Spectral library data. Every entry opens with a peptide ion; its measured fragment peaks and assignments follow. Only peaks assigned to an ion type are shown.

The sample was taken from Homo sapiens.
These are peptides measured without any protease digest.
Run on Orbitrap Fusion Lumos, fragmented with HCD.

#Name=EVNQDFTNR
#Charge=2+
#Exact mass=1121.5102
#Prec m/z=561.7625
m/e | rel_int | ion
--- | --- | ---
894.408 | 999 | y(7)
877.382 | 193 | y(7)-NH3
780.365 | 430 | y(6)
763.339 | 198 | y(6)-NH3
762.354 | 35 | y(6)-H2O
652.306 | 859 | y(5)
634.296 | 40 | y(5)-H2O
568.237 | 55 | b(5)-H2O
537.279 | 623 | y(4)
520.251 | 33 | y(4)-NH3
519.269 | 27 | y(4)-H2O
453.211 | 40 | b(4)-H2O
447.708 | 58 | y(7)^2
439.194 | 46 | y(7)-NH3^2
390.686 | 28 | y(6)^2
390.210 | 389 | y(3)
381.681 | 84 | y(6)-H2O^2
373.187 | 28 | y(3)-NH3
358.136 | 71 | internal NQD
343.162 | 35 | b(3)
342.178 | 93 | internal VNQ
325.151 | 207 | b(3)-H2O
289.162 | 192 | y(2)
272.136 | 46 | y(2)-NH3
244.093 | 32 | internal QD
243.109 | 153 | internal NQ
229.119 | 135 | b(2)
214.119 | 24 | internal VN
211.108 | 202 | b(2)-H2O
201.124 | 693 | a(2)
175.119 | 108 | y(1)
120.081 | 37 | imm(F)
Confidence: 99%

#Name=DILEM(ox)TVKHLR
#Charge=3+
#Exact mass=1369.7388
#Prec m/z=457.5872
m/e | rel_int | ion
--- | --- | ---
900.506 | 36 | y(7)
836.507 | 90 | y(7)-CH4SO
753.474 | 148 | y(6)
652.426 | 65 | y(5)
571.821 | 472 | y(9)^2
563.312 | 46 | y(9)-NH3^2
562.815 | 44 | y(9)-H2O^2
553.359 | 147 | y(4)
539.822 | 342 | y(9)-CH4SO^2
515.278 | 166 | y(8)^2
506.273 | 110 | y(8)-H2O^2
483.280 | 100 | y(8)-CH4SO^2
450.758 | 129 | y(7)^2
425.262 | 106 | y(3)
418.760 | 146 | y(7)-CH4SO^2
377.240 | 39 | y(6)^2
288.203 | 49 | y(2)
243.134 | 72 | internal LE
229.118 | 108 | b(2)
215.139 | 113 | internal LE-CO
201.123 | 999 | a(2)
175.119 | 98 | y(1)
110.071 | 57 | imm(H)
Confidence: 99%